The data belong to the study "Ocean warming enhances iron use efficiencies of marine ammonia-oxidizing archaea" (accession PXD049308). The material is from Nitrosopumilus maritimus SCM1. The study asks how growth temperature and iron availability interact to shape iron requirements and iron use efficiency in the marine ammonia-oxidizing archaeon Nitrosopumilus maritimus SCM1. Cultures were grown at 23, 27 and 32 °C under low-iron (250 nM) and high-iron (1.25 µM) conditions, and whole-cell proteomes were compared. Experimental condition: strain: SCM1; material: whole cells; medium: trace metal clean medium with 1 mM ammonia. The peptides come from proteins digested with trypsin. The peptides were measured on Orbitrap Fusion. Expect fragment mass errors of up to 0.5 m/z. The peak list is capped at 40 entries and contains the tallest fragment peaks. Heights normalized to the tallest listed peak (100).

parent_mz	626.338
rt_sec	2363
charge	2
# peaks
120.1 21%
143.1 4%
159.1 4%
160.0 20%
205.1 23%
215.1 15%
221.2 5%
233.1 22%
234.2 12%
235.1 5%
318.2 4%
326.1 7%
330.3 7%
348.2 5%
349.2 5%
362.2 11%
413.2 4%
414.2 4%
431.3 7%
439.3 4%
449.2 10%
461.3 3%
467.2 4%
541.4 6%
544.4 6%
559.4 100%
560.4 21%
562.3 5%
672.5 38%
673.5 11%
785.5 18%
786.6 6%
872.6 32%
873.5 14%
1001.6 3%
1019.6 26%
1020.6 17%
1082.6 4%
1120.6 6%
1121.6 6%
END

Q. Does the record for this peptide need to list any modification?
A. Negative.

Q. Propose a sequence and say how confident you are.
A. MTFSIIPLDSK
How sure: 99%

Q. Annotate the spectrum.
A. 120.1 (immonium F), 205.1 (a2), 215.1 (b2-H2O), 233.1 (b2), 234.2 (y2), 349.2 (y3), 362.2 (b3-H2O), 439.3 (a4), 449.2 (b4-H2O), 467.2 (b4), 541.4 (y5-H2O), 559.4 (y5), 560.4 (y5 iso1), 562.3 (b5-H2O), 672.5 (y6), 673.5 (y6 iso1), 785.5 (y7), 786.6 (y7 iso1), 872.6 (y8), 873.5 (y8 iso1), 1001.6 (y9-H2O), 1019.6 (y9), 1020.6 (y9 iso1), 1120.6 (y10)

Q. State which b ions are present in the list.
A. b2 and b4.

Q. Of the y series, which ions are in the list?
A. y2, y3, y5, y6, y7, y8, y9 and y10.